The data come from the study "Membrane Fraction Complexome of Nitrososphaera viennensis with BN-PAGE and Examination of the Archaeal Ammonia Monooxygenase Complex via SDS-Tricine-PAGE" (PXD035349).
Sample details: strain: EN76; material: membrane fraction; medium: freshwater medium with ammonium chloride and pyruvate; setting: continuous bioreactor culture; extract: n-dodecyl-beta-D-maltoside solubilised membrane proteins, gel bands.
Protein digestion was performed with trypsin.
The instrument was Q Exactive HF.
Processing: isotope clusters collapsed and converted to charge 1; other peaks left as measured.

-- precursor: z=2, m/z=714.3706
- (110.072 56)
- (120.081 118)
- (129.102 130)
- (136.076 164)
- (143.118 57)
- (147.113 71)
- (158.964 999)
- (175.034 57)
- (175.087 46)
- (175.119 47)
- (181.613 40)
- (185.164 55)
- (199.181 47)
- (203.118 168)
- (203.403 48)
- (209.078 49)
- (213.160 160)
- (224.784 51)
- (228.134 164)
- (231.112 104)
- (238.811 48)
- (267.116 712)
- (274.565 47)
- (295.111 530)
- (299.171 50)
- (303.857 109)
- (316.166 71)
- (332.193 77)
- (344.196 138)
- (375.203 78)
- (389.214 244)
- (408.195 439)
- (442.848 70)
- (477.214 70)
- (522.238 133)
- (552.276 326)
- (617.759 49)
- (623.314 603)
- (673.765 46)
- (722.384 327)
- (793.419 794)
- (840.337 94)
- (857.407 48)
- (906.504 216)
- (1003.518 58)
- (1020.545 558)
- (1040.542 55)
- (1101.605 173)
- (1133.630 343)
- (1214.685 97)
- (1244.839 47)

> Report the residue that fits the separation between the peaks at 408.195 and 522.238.
Subtraction gives 114.043, which matches the residue mass of asparagine (N) (114.043).

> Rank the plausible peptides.
M[+15.9949]FLNIAVAYGGQK (near certain)

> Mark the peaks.
m/z 120.08: immonium F
m/z 129.10: y1-H2O
m/z 136.08: immonium Y
m/z 147.11: y1
m/z 228.13: int. LN
m/z 231.11: b2-CH4SO
m/z 267.12: a2
m/z 295.11: b2
m/z 299.17: int. NIA
m/z 332.19: y3
m/z 344.20: b3-CH4SO
m/z 375.20: int. FLN
m/z 389.21: y4
m/z 408.20: b3
m/z 522.24: b4
m/z 552.28: y5
m/z 623.31: y6
m/z 722.38: y7
m/z 793.42: y8
m/z 906.50: y9
m/z 1003.52: y10-NH3
m/z 1020.55: y10
m/z 1133.63: y11

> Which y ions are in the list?
y1, y3, y4, y5, y6, y7, y8, y9, y10 and y11.